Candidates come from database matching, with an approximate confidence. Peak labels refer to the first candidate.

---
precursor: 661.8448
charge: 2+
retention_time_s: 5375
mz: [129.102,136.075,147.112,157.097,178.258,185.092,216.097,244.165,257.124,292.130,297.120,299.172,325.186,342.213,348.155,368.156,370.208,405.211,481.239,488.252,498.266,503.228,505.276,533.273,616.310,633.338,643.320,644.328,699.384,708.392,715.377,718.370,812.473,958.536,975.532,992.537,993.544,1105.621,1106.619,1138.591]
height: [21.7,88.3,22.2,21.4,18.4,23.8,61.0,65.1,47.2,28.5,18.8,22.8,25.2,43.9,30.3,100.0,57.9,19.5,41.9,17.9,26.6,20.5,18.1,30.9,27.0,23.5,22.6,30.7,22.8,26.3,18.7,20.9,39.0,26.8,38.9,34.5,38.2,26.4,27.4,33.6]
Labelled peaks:
y(1) +K 147.112
y(2) +P 244.165
y(6) 699.384
y(7) +I 812.473
y(8) +Y 975.532
y(9) +Y 1138.591
b(2) +SP 185.092
b(3) +Y 348.155
y(1)-H2O 129.102
a(2) 157.097
Y immonium 136.075
Ranked matches:
1. SPYYINMPIPK (99%)
PTMs: none
Theoretical neutral mass: 1321.6740 Da
Mass error: +0.8 ppm
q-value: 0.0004
Precursor neutral mass: 1321.675 Da
Residues the ladder does not order: S1-P2, N6-I9

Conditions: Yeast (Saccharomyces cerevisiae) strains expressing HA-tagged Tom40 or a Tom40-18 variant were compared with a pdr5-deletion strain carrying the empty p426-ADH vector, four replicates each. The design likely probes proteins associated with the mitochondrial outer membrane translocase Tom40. Conditions of this sample: organism: Saccharomyces cerevisiae. Peptides were produced with trypsin as the protease. Fragmentation technique: HCD.